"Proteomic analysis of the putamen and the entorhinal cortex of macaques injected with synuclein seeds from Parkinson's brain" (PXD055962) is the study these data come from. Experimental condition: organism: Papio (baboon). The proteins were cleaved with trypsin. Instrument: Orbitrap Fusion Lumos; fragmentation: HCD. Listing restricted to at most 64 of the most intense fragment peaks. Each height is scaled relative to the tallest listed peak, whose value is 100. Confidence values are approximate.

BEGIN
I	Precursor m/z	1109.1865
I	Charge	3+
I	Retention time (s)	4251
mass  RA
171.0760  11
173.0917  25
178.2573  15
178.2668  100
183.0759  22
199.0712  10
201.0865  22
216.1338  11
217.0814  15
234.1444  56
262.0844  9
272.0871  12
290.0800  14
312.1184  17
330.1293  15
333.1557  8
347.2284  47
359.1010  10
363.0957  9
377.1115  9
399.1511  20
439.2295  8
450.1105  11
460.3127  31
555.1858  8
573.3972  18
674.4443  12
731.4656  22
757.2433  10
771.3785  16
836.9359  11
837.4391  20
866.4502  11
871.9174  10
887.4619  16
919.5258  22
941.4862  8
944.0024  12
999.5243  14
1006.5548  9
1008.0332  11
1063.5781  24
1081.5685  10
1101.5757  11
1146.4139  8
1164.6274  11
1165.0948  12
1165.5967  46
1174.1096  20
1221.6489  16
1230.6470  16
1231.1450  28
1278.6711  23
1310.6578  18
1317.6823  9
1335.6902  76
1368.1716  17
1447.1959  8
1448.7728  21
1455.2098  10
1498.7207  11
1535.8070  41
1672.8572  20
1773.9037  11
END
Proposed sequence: EAESC(pam)DC(cam)LQGFQLTHSLGGGTGSGMGTLLISK (weak) or EAESC(pam)DC(cam)LQGFQLTHSLGGGTGSGMGTLLLSK (weak)
These differ only by I and L, which have the same mass.
Assigned peaks, taking the likeliest candidate:
  1335.69 y15
  234.14 y2
  347.23 y3
  1165.60 y24-NH3++
  1535.81 y17
  460.31 y4
  1231.15 y25++ 13C
  173.09 a2
  1063.58 y11
  1278.67 y14
  201.09 b2
  183.08 b2-H2O
  731.47 y7
  919.53 y9
  1448.77 y16
  1174.11 y24++
  399.15 b4-H2O
  837.44 y18++ 13C
  1672.86 y18
  1310.66 y26++
  573.40 y5
  312.12 b3-H2O
  1368.17 y27++
  1230.65 y25++
  887.46 y19++
  1221.65 y13
  330.13 b3
  217.08 int. ES
  290.08 int. C(pam)D
  999.52 y21-NH3++
  674.44 y6
  944.00 y20++
  1165.09 y24-H2O++
  1498.72 y29++
  1773.90 y19
  1008.03 y21++
  216.13 y2-H2O
  1164.63 y12
  450.11 int. C(pam)DC(cam)
  836.94 y18++
  1081.57 y22++
  199.07 int. ES-H2O
  1455.21 y28++
  359.10 int. SC(pam)D-H2O
  262.08 int. SC(pam)
  1317.68 y15-H2O
  377.11 int. SC(pam)D
  1006.55 y10
  1146.41 b10-H2O
  333.16 int. QGF
  439.23 int. LTHS